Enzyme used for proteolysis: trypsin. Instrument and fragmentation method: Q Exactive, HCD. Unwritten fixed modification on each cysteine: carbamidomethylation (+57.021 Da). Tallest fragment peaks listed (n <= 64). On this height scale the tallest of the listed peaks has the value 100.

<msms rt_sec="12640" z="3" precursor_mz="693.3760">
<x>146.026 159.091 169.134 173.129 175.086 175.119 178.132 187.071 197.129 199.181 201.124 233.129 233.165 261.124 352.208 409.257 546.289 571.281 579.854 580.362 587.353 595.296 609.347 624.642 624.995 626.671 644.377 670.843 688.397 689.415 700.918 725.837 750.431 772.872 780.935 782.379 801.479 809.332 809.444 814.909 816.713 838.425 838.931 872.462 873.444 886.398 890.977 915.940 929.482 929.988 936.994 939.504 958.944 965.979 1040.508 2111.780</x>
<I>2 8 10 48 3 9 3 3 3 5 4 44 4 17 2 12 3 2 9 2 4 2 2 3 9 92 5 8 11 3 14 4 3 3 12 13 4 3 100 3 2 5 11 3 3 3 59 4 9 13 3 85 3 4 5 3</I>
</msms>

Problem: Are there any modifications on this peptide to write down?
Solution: No.

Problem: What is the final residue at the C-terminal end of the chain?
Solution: Arginine, i.e. R.

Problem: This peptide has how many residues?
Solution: 17 residues in total.

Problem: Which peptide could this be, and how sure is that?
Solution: SIPYGCLEEVIPYLIRR (0.99)

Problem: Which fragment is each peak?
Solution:
mz,ion
175.12,y(1) +R
409.26,y(6)++
579.85,y(9)++ +EVI
644.38,y(10)++ +E
700.92,y(11)++ +L
780.94,y(12)++ +C
809.44,y(13)++ +G
890.98,y(14)++ +Y
939.50,y(15)++ +P
626.67,y(15)+++
201.12,b(2) +SI
173.13,a(2)
233.13,int PY-CO
261.12,int PY